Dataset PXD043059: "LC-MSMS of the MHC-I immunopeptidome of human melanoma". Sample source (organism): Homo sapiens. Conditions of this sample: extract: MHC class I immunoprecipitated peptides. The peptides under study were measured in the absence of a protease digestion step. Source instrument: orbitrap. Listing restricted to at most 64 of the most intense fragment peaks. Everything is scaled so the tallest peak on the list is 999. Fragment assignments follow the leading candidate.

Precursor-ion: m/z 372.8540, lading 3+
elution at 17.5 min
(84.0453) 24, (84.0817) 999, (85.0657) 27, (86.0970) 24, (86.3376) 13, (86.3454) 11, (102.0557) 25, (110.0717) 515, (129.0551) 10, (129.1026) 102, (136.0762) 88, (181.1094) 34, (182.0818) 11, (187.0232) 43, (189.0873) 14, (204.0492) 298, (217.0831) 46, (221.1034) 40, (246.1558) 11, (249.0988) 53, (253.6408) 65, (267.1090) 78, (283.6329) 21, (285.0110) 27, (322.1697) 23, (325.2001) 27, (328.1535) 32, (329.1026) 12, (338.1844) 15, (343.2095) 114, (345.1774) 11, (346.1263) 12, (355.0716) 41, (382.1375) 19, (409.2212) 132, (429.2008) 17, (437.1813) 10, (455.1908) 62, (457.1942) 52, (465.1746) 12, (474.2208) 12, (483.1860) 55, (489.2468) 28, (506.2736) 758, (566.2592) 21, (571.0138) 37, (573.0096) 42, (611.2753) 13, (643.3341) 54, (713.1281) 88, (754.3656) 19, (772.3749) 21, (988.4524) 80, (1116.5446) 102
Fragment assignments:
y1: 182.0818
y2: 338.1844
y3: 409.2212
y4: 506.2736
y4++: 253.6408
y5: 643.3341
y5++: 322.1697
y6: 772.3749
y8: 988.4524
b3: 345.1774
b4: 474.2208
b5: 611.2753
y4-NH3: 489.2468
y6-H2O: 754.3656
b3-NH3: 328.1535
b4-NH3: 457.1942
parent: 1116.5446
int. TD-CO: 189.0873
int. TD: 217.0831
int. EH-H2O: 249.0988
int. EH: 267.1090
int. PAR: 325.2001
int. TDE: 346.1263
int. DEH: 382.1375
int. TDEH: 483.1860
imm. E-H2O: 84.0453
imm. K-NH3: 84.0817
imm. E: 102.0557
imm. H: 110.0717
imm. Y: 136.0762
Call: KTDEHPARY (firm, 99%)
Modified residues: none; Molecular formula: C48H73N15O16; Theoretical neutral mass: 1115.5360 Da; Intensity explained: 75%; Organism: Homo sapiens; Precursor neutral mass: 1115.540 Da